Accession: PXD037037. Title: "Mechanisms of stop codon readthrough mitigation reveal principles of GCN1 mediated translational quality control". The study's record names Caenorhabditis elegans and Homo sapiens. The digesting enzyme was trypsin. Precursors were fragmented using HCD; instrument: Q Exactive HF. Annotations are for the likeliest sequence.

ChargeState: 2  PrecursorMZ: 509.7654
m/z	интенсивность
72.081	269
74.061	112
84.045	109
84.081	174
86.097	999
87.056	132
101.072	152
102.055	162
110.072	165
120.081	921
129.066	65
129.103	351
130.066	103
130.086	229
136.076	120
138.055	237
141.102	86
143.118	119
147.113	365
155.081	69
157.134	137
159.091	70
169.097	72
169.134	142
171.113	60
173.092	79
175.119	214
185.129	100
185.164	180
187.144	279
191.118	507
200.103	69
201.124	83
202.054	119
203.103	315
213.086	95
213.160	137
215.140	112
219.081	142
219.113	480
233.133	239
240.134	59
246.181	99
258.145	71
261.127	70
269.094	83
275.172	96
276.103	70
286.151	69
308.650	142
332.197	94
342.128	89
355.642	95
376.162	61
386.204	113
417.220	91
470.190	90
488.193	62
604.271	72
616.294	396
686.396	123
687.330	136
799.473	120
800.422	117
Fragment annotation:
mz,ion
86.097,immonium L/I
120.081,immonium F
191.118,a_2
219.113,b_2
616.294,y_5
147.113,y_1
129.103,y_1-H2O
130.086,y_1-NH3
84.081,immonium K-NH3
102.055,immonium E
101.072,immonium Q
308.650,y_5(2+)
157.134,internal-AL-CO
687.330,y_6
800.422,y_7
386.204,y_3-H2O
84.045,immonium E-H2O
185.129,internal-AL
275.172,y_2
213.086,internal-PN[Deamidated]
332.197,b_3
470.190,internal-PN[Deamidated]EQ
342.128,internal-PN[Deamidated]E
141.102,internal-AP-CO
169.097,internal-AP
258.145,y_2-NH3
Proposed sequence: FALAPN[Deamidated]EQK (0.95)
Mods: deamidation on N6 | Molecular formula: C46H71N11O15 | Calculated mass: 1017.5131 Da | Mass error: +3.1 ppm | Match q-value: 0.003 | Residues whose order the peaks leave open: F1-A2, P5-E7